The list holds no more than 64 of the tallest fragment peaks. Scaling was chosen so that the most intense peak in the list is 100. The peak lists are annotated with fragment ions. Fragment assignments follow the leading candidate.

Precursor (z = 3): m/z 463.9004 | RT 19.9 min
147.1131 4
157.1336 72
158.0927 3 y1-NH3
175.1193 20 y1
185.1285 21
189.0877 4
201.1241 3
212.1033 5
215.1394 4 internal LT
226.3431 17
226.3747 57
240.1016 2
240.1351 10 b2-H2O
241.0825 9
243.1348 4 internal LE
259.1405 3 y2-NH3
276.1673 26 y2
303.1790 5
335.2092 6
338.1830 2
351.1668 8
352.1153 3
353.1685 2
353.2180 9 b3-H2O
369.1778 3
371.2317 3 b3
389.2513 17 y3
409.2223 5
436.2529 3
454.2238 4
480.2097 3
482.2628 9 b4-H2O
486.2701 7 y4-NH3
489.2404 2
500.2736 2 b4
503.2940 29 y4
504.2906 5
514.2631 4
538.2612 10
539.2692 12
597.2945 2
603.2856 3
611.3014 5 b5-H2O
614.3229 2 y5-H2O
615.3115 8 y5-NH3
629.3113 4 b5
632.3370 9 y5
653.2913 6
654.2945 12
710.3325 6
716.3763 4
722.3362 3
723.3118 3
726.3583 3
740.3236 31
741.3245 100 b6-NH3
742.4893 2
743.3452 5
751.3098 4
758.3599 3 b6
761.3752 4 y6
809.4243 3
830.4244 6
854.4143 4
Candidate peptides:
#1 EKLEEEENLTR | very high
Modified residues: none
Chemical formula: C57H96N16O24
Explained intensity: 43%
Bonds covered: 8 of 10
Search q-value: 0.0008
Protein: Leucine zipper protein 1 (LUZP1, Q86V48)
Residues: 94-104
Order not fixed by the main ion series: E1-L3

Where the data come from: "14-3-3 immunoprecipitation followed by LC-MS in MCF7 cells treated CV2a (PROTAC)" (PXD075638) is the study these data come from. This one is from Homo sapiens. Sample details: strain: MCF7; material: cells; extract: pan-14-3-3 immunoprecipitation. Cleavage enzyme: trypsin. For these measurements the instrument was Orbitrap Exploris 480 and fragmentation was done by HCD.